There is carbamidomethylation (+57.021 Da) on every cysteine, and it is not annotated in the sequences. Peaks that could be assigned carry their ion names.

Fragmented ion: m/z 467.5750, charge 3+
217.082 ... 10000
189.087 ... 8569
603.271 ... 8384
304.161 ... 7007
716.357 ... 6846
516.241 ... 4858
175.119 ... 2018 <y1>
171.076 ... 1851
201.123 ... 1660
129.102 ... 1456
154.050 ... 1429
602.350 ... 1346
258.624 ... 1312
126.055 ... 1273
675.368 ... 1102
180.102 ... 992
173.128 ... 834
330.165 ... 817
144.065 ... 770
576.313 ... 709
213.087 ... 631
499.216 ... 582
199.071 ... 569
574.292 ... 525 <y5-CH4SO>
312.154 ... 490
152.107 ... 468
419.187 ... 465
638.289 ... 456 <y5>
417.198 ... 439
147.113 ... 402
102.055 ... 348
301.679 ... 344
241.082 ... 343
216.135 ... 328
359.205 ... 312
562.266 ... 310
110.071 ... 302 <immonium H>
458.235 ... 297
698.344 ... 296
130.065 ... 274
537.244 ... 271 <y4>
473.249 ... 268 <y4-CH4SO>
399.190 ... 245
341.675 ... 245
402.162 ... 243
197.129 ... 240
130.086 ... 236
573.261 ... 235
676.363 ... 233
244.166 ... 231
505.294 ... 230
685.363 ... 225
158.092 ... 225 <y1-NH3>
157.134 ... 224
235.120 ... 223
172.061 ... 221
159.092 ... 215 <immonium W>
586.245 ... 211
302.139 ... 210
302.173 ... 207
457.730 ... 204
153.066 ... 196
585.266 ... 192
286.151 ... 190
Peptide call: KPHTWLTQM(+15.99)SR
Estimated probability: 90%
PTMs: oxidation on M9
Formula: C61H97N19O17S
Calculated mass: 1399.7031 Da
Precursor mass error: +0.1 ppm
Bond coverage: 3 of 10
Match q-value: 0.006
Protein match: Myosin XVB (Myo15b, I7HPW8)
Organism: Mus musculus
Observed mass: 1399.703 Da

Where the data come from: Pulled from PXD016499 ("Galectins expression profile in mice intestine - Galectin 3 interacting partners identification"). Sample from Mus musculus. The digesting enzyme was trypsin. Peptides were fragmented with HCD.